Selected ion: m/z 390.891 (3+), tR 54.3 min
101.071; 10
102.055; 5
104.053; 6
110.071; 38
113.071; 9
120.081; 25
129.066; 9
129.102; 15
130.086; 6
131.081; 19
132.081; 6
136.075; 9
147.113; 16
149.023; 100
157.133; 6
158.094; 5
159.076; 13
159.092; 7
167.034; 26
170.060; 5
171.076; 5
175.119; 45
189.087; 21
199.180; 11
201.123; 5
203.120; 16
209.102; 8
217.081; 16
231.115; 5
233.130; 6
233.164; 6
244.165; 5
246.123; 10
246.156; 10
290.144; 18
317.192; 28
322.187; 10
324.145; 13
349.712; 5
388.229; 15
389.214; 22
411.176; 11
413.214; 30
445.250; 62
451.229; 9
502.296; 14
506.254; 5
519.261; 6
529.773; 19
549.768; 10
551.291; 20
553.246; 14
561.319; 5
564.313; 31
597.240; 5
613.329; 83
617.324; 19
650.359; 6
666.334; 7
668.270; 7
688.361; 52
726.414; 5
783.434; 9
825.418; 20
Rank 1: IRVEDIGAAAR, 0.99
Molecular formula: C49H87N17O16
Monoisotopic mass: 1169.6517 Da
Share of listed intensity explained: 25%
Bonds covered: 6 of 10
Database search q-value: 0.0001
Precursor neutral mass: 1169.651 Da
Ions assigned:
101.071; 10 "unassigned"
102.055; 5 "imm(E)"
104.053; 6 "unassigned"
110.071; 38 "unassigned"
113.071; 9 "unassigned"
120.081; 25 "unassigned"
129.066; 9 "unassigned"
129.102; 15 "unassigned"
130.086; 6 "unassigned"
131.081; 19 "unassigned"
132.081; 6 "unassigned"
136.075; 9 "unassigned"
147.113; 16 "unassigned"
149.023; 100 "unassigned"
157.133; 6 "unassigned"
158.094; 5 "y1-NH3"
159.076; 13 "unassigned"
159.092; 7 "unassigned"
167.034; 26 "unassigned"
170.060; 5 "unassigned"
171.076; 5 "unassigned"
175.119; 45 "y1"
189.087; 21 "unassigned"
199.180; 11 "unassigned"
201.123; 5 "unassigned"
203.120; 16 "unassigned"
209.102; 8 "unassigned"
217.081; 16 "unassigned"
231.115; 5 "unassigned"
233.130; 6 "unassigned"
233.164; 6 "unassigned"
244.165; 5 "unassigned"
246.123; 10 "unassigned"
246.156; 10 "y2"
290.144; 18 "unassigned"
317.192; 28 "y3"
322.187; 10 "unassigned"
324.145; 13 "unassigned"
349.712; 5 "unassigned"
388.229; 15 "y4"
389.214; 22 "unassigned"
411.176; 11 "unassigned"
413.214; 30 "unassigned"
445.250; 62 "y5"
451.229; 9 "unassigned"
502.296; 14 "unassigned"
506.254; 5 "unassigned"
519.261; 6 "unassigned"
529.773; 19 "unassigned"
549.768; 10 "unassigned"
551.291; 20 "unassigned"
553.246; 14 "unassigned"
561.319; 5 "unassigned"
564.313; 31 "unassigned"
597.240; 5 "unassigned"
613.329; 83 "b5"
617.324; 19 "unassigned"
650.359; 6 "unassigned"
666.334; 7 "unassigned"
668.270; 7 "unassigned"
688.361; 52 "unassigned"
726.414; 5 "b6"
783.434; 9 "b7"
825.418; 20 "unassigned"
Further peaks fit a co-eluting peptide: ASWHADIVDR/3 at m/z 390.53, with b2 159.08, y2 290.14, y3 389.21, y4 502.30, b5 553.25, y5 617.32, y6 688.36, y7 825.42

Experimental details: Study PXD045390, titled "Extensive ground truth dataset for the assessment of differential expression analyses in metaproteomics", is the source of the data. The proteins were cleaved with trypsin. Spectra were acquired by HCD fragmentation; the instrument was Orbitrap Exploris 480.